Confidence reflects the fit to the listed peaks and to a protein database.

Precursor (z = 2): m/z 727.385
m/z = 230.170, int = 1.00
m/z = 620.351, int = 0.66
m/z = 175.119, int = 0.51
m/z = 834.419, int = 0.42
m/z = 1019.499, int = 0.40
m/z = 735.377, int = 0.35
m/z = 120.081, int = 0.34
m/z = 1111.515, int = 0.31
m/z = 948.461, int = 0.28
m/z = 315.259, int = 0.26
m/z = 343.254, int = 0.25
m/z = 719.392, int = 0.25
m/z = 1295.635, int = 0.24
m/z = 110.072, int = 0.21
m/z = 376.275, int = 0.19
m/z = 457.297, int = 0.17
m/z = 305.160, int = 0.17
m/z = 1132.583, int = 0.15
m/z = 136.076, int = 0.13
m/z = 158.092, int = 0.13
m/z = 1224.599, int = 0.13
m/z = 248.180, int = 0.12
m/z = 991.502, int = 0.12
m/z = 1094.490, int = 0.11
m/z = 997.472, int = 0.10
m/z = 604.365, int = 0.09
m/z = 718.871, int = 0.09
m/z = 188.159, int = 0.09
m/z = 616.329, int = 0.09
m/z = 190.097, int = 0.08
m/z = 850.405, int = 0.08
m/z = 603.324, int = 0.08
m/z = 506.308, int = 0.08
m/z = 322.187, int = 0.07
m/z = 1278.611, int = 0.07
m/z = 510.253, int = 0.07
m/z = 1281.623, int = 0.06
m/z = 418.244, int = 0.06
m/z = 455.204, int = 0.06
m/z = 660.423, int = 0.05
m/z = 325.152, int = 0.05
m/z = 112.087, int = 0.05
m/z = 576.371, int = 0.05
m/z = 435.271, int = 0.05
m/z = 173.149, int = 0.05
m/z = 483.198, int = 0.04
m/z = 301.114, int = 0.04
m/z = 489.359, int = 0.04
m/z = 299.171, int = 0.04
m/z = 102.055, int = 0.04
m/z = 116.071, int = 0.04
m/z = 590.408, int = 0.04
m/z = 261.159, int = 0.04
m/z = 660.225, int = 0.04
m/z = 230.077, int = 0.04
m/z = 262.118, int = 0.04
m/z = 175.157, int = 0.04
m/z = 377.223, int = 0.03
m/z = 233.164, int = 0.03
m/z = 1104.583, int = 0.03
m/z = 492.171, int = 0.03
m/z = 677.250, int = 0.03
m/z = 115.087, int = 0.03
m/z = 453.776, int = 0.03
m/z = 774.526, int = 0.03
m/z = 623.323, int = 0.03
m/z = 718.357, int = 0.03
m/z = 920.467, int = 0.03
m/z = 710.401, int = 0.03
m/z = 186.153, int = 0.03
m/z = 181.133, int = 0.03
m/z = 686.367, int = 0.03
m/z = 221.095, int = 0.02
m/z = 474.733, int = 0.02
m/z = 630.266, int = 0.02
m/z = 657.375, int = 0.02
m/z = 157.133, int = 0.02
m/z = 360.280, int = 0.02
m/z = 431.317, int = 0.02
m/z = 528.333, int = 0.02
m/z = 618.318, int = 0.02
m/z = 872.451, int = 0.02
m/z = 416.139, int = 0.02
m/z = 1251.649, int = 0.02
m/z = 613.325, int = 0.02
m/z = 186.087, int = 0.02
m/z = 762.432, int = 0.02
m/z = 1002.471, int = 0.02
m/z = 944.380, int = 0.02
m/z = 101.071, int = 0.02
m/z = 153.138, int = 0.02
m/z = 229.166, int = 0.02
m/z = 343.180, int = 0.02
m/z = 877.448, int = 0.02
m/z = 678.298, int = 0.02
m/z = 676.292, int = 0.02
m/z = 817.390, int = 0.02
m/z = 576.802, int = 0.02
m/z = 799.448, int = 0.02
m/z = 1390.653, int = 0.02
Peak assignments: y1 at 175.12, y2 at 322.19, y3 at 435.27, y4 at 506.31, y5 at 620.35, y6 at 735.38, y7 at 850.41, y8 at 997.47, y9 at 1111.52, b1 at 343.25, b2 at 457.30, b3 at 604.37, b4 at 719.39, b5 at 834.42, b6 at 948.46, b7 at 1019.50, b8 at 1132.58, y1-NH3 at 158.09, y2-NH3 at 305.16, y3-NH3 at 418.24, y5-NH3 at 603.32, y6-NH3 at 718.36, y9-NH3 at 1094.49, b5-NH3 at 817.39, b7-NH3 at 1002.47, a1 at 315.26, a3 at 576.37, a6 at 920.47, a7 at 991.50, a8 at 1104.58, precursor-NH3 2+ at 718.87, int. NA at 186.09, int. DN at 230.08, int. LF-CO at 233.16, int. LF at 261.16, int. NF at 262.12, int. NAL at 299.17, int. DNA at 301.11, int. DDNA at 416.14, int. NFDD at 492.17, Imm-R-NH3 at 112.09, Imm-F at 120.08, cleaved tag at 230.17
Putative peptide: [+229.1629]-INFDDNALFR (0.99)
Mods: a TMT 6/10/11-plex tag on the N-terminus; Formula: C63[13C]4H101N16[15N]O19; Monoisotopic mass: 1452.7564 Da; Intensity explained: 72%; Cleavages seen: 9 of 9; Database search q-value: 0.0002; Organism: Staphylococcus aureus; Precursor neutral mass: 1452.755 Da; Residues the ladder does not order: none

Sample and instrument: In terms of species, the sample is from Staphylococcus aureus. Experimental condition: tmt mix: ticagrelor doses and temperatures (2D thermal proteome profiling). Enzymatic digestion was performed using trypsin. Recorded on Q Exactive.